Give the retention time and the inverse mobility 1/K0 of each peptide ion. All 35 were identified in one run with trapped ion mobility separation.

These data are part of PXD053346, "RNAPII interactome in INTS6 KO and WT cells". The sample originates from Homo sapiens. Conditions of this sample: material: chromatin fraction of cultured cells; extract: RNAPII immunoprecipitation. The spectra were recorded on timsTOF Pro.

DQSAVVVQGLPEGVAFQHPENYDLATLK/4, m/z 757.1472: 31.5 min, 1/K0 0.968
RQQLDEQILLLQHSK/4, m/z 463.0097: 22.8 min, 1/K0 0.766
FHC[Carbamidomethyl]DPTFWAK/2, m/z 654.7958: 22.4 min, 1/K0 0.925
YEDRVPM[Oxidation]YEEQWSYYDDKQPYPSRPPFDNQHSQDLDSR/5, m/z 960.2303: 25.2 min, 1/K0 1.017
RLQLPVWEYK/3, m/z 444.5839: 28.2 min, 1/K0 0.752
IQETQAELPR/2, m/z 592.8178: 14.8 min, 1/K0 0.886
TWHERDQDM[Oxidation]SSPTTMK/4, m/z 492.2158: 9.3 min, 1/K0 0.791
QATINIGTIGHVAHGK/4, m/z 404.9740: 18.8 min, 1/K0 0.734
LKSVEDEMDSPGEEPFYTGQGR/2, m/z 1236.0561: 23.9 min, 1/K0 1.202
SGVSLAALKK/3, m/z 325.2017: 16.0 min, 1/K0 0.681
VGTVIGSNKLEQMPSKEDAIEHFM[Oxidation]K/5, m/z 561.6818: 22.1 min, 1/K0 0.831
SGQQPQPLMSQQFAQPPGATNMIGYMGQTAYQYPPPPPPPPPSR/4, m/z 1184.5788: 38.3 min, 1/K0 1.035
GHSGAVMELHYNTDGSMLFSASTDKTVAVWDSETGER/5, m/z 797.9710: 31.8 min, 1/K0 1.010
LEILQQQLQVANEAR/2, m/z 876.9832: 29.4 min, 1/K0 1.075
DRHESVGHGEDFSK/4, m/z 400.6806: 6.9 min, 1/K0 0.746
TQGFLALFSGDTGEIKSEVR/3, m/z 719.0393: 38.0 min, 1/K0 0.944
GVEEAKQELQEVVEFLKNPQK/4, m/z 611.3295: 41.0 min, 1/K0 0.787
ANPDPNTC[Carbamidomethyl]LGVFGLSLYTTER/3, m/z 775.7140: 40.5 min, 1/K0 0.984
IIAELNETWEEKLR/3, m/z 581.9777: 28.6 min, 1/K0 0.857
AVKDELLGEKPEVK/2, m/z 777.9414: 15.6 min, 1/K0 1.005
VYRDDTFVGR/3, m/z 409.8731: 13.3 min, 1/K0 0.709
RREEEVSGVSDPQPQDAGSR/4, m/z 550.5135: 9.8 min, 1/K0 0.829
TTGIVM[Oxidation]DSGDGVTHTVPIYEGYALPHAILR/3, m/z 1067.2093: 32.4 min, 1/K0 1.217
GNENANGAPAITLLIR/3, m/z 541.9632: 34.3 min, 1/K0 0.844
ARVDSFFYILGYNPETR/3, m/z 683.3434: 39.0 min, 1/K0 0.838
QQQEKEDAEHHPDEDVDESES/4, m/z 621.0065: 7.9 min, 1/K0 0.817
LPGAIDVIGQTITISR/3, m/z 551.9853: 37.5 min, 1/K0 0.808
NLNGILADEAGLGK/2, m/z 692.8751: 29.4 min, 1/K0 0.960
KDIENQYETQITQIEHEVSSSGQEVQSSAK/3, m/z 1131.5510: 31.8 min, 1/K0 1.065
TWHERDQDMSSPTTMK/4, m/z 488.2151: 12.1 min, 1/K0 0.790
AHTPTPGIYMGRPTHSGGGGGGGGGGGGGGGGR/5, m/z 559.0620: 11.4 min, 1/K0 0.864
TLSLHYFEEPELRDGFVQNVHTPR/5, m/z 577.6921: 29.4 min, 1/K0 0.897
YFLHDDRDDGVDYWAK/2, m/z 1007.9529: 24.4 min, 1/K0 1.136
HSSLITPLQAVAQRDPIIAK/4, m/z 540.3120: 29.8 min, 1/K0 0.834
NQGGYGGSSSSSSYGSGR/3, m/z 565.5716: 8.7 min, 1/K0 0.836